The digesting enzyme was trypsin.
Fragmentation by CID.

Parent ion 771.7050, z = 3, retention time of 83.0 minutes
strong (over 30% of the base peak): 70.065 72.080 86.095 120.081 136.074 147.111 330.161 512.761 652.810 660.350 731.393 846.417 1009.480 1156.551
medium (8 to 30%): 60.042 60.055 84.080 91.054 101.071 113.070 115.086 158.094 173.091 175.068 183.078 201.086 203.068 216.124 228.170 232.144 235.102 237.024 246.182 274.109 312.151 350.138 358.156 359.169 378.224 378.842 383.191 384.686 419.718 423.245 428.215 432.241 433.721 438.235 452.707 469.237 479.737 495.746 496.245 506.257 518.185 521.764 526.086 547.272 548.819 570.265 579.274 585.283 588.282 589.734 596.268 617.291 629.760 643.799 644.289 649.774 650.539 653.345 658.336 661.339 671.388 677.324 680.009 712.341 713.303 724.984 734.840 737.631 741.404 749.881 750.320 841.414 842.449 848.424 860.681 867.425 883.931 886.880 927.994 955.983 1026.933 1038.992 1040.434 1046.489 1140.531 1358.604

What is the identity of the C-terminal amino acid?
Lysine, written K.

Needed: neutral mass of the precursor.
Subtract 1.00728 from the m/z and multiply the result by 3: 2312.093 Da.

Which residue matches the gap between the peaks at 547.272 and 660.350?
The interval measures 113.078 and matches leucine or isoleucine (L/I), residue mass 113.084.

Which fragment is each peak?
y1 +K = 147.11; y2 +V = 246.18; y4 +GE = 432.24; y5 +D = 547.27; y6 +L = 660.35; y7 +A = 731.39; y8 +D = 846.42; y9 +Y = 1009.48; y10 +F = 1156.55; y12 +SD = 1358.60; b2 +EA = 201.09; b4 +LN = 428.22; b10^2 = 521.76; b11^2 +D = 579.27; b12^2 +F = 652.81; b16^2 = 883.93; y2-H2O = 228.17; y9-H2O^2 = 496.25; b2-H2O = 183.08; b7-NH3^2 = 384.69; b8-NH3 = 867.43; b8-H2O^2 = 433.72; b9-H2O^2 = 469.24; b10-H2O^2 = 512.76; b11-NH3 = 1140.53; b11-H2O^2 = 570.27; b12-H2O^2 = 643.80; b12-NH3^2 = 644.29; a2 = 173.09; immonium V = 72.08; immonium K-NH3 = 84.08; immonium L/I = 86.10; immonium F = 120.08; immonium Y = 136.07

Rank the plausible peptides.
{"EALNDKNVASDFYDALDGEVK": "confident"}

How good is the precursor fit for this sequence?
Error in ppm: +5.3 (calculated m/z 771.7009).